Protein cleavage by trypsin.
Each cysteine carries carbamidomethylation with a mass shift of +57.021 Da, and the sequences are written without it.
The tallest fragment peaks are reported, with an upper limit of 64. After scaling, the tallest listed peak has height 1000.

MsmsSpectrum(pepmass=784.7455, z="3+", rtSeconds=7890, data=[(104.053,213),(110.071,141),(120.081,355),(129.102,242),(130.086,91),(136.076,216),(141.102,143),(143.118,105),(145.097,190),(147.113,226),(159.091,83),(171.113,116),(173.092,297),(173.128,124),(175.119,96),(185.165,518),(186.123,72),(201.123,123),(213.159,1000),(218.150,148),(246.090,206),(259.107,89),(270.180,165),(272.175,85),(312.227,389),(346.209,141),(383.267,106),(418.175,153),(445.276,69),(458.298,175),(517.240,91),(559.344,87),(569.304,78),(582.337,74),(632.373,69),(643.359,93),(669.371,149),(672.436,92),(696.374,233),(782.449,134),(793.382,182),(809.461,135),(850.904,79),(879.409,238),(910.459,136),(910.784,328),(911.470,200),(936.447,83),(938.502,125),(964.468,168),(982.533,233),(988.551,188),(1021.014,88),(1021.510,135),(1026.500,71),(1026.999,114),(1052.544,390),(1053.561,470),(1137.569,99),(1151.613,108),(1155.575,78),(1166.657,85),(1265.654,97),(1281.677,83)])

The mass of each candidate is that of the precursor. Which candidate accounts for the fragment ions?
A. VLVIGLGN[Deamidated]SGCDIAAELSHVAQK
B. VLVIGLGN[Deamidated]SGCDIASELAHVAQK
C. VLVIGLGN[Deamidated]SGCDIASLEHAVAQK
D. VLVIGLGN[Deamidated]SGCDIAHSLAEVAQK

Final answer: A, VLVIGLGN[Deamidated]SGCDIAAELSHVAQK. Matches (b and y ions) = 17 for A, 15 for B, 14 for C and 14 for D.

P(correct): 0.98
Assignments: 147.113 y(1) | 346.209 y(3) | 445.276 y(4) | 582.337 y(5) | 669.371 y(6) | 782.449 y(7) | 982.533 y(9) | 1053.561 y(10) | 1166.657 y(11) | 1281.677 y(12) | 793.382 y(15)^2+ | 850.904 y(16)^2+ | 879.409 y(17)^2+ | 964.468 y(19)^2+ | 1021.014 y(20)^2+ | 213.159 b(2) | 312.227 b(3) | 129.102 y(1)-H2O | 130.086 y(1)-NH3 | 185.165 a(2) | 143.118 int(IG-CO) | 171.113 int(IG) | 173.128 int(LS-CO) | 201.123 int(LS) | 270.180 int(VIG) | 383.267 int(LVIG) | 110.071 imm H | 1021.510 y(20)^2+ isotope